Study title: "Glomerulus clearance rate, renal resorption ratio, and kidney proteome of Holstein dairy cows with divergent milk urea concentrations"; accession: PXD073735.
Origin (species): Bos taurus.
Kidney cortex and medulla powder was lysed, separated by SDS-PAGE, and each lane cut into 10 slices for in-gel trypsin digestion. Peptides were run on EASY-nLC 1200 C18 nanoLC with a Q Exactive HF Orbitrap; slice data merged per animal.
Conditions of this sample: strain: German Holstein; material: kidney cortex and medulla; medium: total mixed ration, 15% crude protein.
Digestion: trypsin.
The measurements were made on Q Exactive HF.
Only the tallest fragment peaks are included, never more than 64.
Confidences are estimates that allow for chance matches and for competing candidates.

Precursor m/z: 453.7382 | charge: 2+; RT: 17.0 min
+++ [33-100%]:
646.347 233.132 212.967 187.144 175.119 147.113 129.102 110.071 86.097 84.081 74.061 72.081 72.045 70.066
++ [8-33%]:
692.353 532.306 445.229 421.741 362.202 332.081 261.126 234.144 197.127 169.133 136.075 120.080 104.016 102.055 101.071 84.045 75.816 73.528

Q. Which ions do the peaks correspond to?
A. 147.11 [y(1) +K], 234.14 [y(2) +S], 362.20 [y(3) +Q], 532.31 [y(5) +AV], 646.35 [y(6) +N], 261.13 [b(2) +M[Oxidation]L], 129.10 [y(1)-H2O], 197.13 [b(2)-CH4SO], 233.13 [a(2)], 421.74 [prec-CH4SO++], 445.23 [prec-NH3++], 72.08 [imm(V)], 84.05 [imm(Q-NH3)], 84.08 [imm(K-NH3)], 86.10 [imm(L/I)], 101.07 [imm(Q)]

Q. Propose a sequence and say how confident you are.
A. M[Oxidation]LNAVQSK
Certainty: confident, 99%